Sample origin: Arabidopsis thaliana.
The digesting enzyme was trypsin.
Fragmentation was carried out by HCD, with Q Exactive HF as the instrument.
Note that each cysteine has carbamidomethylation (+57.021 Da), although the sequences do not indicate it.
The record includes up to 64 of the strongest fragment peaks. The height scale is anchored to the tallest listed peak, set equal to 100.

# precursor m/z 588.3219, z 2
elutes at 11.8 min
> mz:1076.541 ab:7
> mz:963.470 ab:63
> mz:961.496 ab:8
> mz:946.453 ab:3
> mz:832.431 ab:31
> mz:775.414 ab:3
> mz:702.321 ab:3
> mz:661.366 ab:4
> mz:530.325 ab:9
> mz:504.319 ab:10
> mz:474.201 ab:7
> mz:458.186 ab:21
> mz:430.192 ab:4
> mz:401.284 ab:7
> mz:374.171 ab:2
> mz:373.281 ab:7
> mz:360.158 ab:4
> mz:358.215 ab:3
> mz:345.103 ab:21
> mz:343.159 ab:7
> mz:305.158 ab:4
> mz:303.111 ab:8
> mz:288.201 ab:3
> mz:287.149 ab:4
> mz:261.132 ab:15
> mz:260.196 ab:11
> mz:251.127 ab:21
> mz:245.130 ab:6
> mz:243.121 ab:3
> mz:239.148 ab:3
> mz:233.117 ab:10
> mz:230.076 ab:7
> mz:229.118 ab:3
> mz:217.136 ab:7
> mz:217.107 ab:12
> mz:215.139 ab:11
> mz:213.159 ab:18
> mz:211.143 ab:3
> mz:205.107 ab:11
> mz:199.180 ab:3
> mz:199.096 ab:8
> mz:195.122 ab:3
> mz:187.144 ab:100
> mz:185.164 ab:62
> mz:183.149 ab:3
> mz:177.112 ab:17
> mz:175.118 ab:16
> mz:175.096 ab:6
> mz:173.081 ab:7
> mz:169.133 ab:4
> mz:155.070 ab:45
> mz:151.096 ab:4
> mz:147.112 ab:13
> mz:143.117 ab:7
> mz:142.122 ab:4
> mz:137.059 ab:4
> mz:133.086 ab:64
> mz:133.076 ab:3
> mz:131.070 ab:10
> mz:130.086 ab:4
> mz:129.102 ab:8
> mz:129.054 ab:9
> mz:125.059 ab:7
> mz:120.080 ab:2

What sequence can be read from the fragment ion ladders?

With a charge of 2+, the precursor at m/z 588.3219 amounts to 1174.629 Da as a neutral molecule.

y ladder (C-terminus first), start = water + proton (19.018):
y1 175.118: +156.100 = R
y2 288.201: +113.083 = L/I
y3 401.284: +113.083 = L/I
y4 530.325: +129.041 = E
y5 661.366: +131.041 = M
y6 775.414: +114.048 = N
y7 832.431: +57.017 = G
y8 963.470: +131.039 = M
y9 1076.541: +113.071 = L/I
From the end of the y ladder to the whole peptide (MH+): 99.10 = V

Match = VIMGNMELLR, mass (calc.) = 1174.620 Da. Caveat: nothing in these steps tells L from I.

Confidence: fairly confident, 90%
Peak identities: 963.47 [y8], 185.16 [a2], 832.43 [y7], 213.16 [b2], 175.12 [y1], 530.33 [y4], 303.11 [internal MGN], 401.28 [y3], 1076.54 [y9], 661.37 [y5], 775.41 [y6], 288.20 [y2], 946.45 [y8-NH3], 374.17 [internal MEL]